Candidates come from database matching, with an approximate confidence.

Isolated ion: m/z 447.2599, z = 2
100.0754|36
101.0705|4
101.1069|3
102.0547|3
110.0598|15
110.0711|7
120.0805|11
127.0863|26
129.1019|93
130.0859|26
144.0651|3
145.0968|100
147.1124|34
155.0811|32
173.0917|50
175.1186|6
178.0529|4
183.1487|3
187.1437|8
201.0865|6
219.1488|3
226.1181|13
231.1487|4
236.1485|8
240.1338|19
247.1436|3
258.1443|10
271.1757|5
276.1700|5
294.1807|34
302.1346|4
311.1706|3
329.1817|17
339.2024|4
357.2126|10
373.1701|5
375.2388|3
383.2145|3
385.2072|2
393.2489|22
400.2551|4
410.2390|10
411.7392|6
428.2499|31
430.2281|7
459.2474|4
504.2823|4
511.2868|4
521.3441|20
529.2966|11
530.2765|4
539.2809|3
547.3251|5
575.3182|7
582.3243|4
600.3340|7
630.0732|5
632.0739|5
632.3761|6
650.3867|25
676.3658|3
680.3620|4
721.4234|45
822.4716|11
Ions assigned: 101.1069 [imm K] | 102.0547 [imm E] | 120.0805 [imm F] | 129.1019 [y1-18] | 130.0859 [y1-17] | 145.0968 [a2] | 147.1124 [y1] | 155.0811 [b2-18] | 173.0917 [b2] | 201.0865 [internal AE] | 219.1488 [internal VF-28] | 226.1181 [b3-18] | 240.1338 [internal EK-18] | 247.1436 [internal VF] | 258.1443 [internal EK] | 276.1700 [y2-18] | 294.1807 [y2] | 302.1346 [internal TAE] | 311.1706 [internal AEK-18] | 329.1817 [internal AEK] | 339.2024 [internal EKV-18] | 357.2126 [internal EKV] | 373.1701 [b4] | 375.2388 [y3-18] | 393.2489 [y3] | 411.7392 [y7^2] | 428.2499 [internal AEKV] | 430.2281 [internal TAEK] | 504.2823 [internal EKVF] | 521.3441 [y4] | 582.3243 [b6-18] | 600.3340 [b6] | 632.3761 [y5-18] | 650.3867 [y5] | 721.4234 [y6] | 822.4716 [y7]
Interpretation: ATAEKVFK, secure, 99%
Mass error: +3.8 ppm | Bond coverage: 7 of 7 | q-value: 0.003 | Organism: Streptococcus sp. | Measured neutral mass: 892.505 Da | Residues the ladder does not order: none

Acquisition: The analysed material came from Homo sapiens. Digestion enzyme: trypsin. Instrument: LTQ Orbitrap Elite, HCD.